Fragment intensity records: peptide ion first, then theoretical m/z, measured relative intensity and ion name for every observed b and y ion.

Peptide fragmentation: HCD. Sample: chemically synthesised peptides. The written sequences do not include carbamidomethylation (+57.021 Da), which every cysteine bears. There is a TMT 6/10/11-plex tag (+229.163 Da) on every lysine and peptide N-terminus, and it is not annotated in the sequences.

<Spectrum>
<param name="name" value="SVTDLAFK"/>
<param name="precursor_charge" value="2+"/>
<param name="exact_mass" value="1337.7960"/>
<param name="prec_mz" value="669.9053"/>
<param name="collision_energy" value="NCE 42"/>
<m_z>317.20 376.28 416.27 517.32 523.34 594.38 632.35 707.47 745.43 816.47 822.49 923.54 963.53</m_z>
<ab>0.49 0.39 0.25 0.11 0.37 0.27 1.00 0.29 0.31 0.26 0.09 0.12 0.07</ab>
<annotation>"b1" "y1" "b2" "b3" "y2" "y3" "b4" "y4" "b5" "b6" "y5" "y6" "b7"</annotation>
</Spectrum>

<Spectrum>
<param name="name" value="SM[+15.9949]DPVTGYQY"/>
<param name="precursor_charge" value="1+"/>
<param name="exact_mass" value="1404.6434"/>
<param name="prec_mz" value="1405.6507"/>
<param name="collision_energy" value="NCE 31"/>
<m_z>310.14 317.20 464.24 579.26 631.27 676.32 775.39 827.39 876.43 933.45 1096.52 1224.58</m_z>
<ab>0.05 0.14 0.09 1.00 0.05 0.07 0.28 0.19 0.14 0.14 0.19 0.14</ab>
<annotation>"y2" "b1" "b2" "b3" "y5" "b4" "b5" "y7" "b6" "b7" "b8" "b9"</annotation>
</Spectrum>

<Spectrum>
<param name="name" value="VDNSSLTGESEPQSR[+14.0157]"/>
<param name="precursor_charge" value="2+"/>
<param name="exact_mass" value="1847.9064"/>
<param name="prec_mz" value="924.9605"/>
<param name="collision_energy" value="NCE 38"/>
<m_z>189.13 276.17 329.24 444.27 501.28 558.31 630.32 645.34 717.35 732.37 845.46 903.42 946.50 1003.53 1004.46 1117.55 1132.57 1204.58 1219.60 1291.61 1348.64 1405.66 1520.68</m_z>
<ab>0.40 0.05 0.36 1.00 0.85 0.18 0.06 0.14 0.20 0.27 0.19 0.17 0.14 0.07 0.15 0.07 0.13 0.08 0.07 0.08 0.19 0.25 0.14</ab>
<annotation>"y1" "y2" "b1" "b2" "y4" "b3" "y5" "b4" "y6" "b5" "b6" "y8" "b7" "b8" "y9" "y10" "b9" "y11" "b10" "y12" "b11" "y13" "y14"</annotation>
</Spectrum>

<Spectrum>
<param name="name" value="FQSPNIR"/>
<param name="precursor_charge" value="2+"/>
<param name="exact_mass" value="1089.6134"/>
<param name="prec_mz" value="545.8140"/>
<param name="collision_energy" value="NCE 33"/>
<m_z>175.12 288.20 377.24 499.30 505.30 586.33 592.33 714.39 803.42 916.51</m_z>
<ab>1.00 0.10 0.27 0.14 0.26 0.12 0.42 0.17 0.32 0.12</ab>
<annotation>"y1" "y2" "b1" "y4" "b2" "y5" "b3" "y6" "b5" "b6"</annotation>
</Spectrum>

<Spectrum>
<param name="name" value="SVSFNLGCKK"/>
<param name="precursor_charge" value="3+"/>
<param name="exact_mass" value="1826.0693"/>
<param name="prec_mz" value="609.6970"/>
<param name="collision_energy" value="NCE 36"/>
<m_z>317.20 367.27 376.28 416.27 447.29 475.80 503.30 532.34 589.36 650.37 662.89 706.41 726.41 733.53 755.94 764.41 877.50 893.56 934.52 950.59 1063.67 1094.55 1177.71 1324.78 1411.81</m_z>
<ab>0.72 0.22 0.59 0.51 0.18 0.67 0.59 0.50 0.39 0.33 0.41 1.00 0.32 0.13 0.69 0.79 0.35 0.12 0.16 0.63 0.23 0.07 0.20 0.07 0.06</ab>
<annotation>"b1" "y2(2+)" "y1" "b2" "y3(2+)" "y4(2+)" "b3" "y5(2+)" "y6(2+)" "b4" "y7(2+)" "y8(2+)" "b9(2+)" "y2" "y9(2+)" "b5" "b6" "y3" "b7" "y4" "y5" "b8" "y6" "y7" "y8"</annotation>
</Spectrum>

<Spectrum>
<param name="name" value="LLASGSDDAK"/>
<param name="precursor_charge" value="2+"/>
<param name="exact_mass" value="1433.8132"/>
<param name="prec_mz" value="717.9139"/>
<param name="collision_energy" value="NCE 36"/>
<m_z>343.25 376.28 447.31 456.34 527.38 562.34 614.41 677.37 764.40 821.42 873.49 908.45 979.49 988.51 1059.55 1092.57</m_z>
<ab>0.90 0.38 1.00 0.52 0.35 0.33 0.17 0.04 0.04 0.21 0.33 0.38 0.46 0.58 0.04 0.48</ab>
<annotation>"b1" "y1" "y2" "b2" "b3" "y3" "b4" "y4" "y5" "y6" "b7" "y7" "y8" "b8" "b9" "y9"</annotation>
</Spectrum>

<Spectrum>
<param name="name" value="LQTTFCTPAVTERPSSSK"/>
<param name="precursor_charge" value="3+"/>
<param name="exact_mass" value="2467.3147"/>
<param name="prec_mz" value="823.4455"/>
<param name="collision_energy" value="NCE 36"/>
<m_z>343.25 367.72 376.28 445.77 463.31 471.31 550.34 560.81 572.36 637.37 673.41 694.39 734.42 744.91 820.48 824.93 867.96 898.46 948.99 980.51 999.51 1019.57 1063.54 1081.55 1387.77 1488.82</m_z>
<ab>0.59 0.07 1.00 0.26 0.48 0.39 0.10 0.09 0.20 0.07 0.27 0.16 0.64 0.13 0.14 0.16 0.16 0.13 0.17 0.19 0.33 0.10 0.42 0.25 0.26 0.38</ab>
<annotation>"b1" "y5(2+)" "y1" "y6(2+)" "y2" "b2" "y3" "y8(2+)" "b3" "y4" "b4" "y11(2+)" "y5" "y12(2+)" "b5" "y13(2+)" "b13(2+)" "y14(2+)" "y15(2+)" "b6" "y16(2+)" "y7" "y17(2+)" "b7" "y11" "y12"</annotation>
</Spectrum>

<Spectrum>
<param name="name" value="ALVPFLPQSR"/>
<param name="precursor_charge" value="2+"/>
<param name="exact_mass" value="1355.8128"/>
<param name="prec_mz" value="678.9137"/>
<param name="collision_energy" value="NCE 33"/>
<m_z>175.12 262.15 301.21 414.29 422.74 487.26 513.36 600.35 610.41 747.41 757.48 844.47 870.57 943.54 1056.62 1095.68 1182.71</m_z>
<ab>0.14 0.03 0.36 0.59 0.01 0.13 1.00 0.03 0.01 0.03 0.13 0.94 0.24 0.16 0.13 0.02 0.01</ab>
<annotation>"y1" "y2" "b1" "b2" "y7(2+)" "y4" "b3" "y5" "b4" "y6" "b5" "y7" "b6" "y8" "y9" "b8" "b9"</annotation>
</Spectrum>

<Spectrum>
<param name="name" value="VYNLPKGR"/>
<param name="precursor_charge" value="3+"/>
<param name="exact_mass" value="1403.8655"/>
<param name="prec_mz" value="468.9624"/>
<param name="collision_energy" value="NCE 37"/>
<m_z>175.12 232.14 329.24 343.73 400.27 457.29 492.30 538.82 587.37 606.34 686.45 719.43 799.54 913.58 1076.64</m_z>
<ab>0.53 0.08 0.33 0.10 0.12 0.05 0.42 0.46 0.09 1.00 0.26 0.27 0.04 0.08 0.23</ab>
<annotation>"y1" "y2" "b1" "y4(2+)" "y5(2+)" "y6(2+)" "b2" "y7(2+)" "b6(2+)" "b3" "y4" "b4" "y5" "y6" "y7"</annotation>
</Spectrum>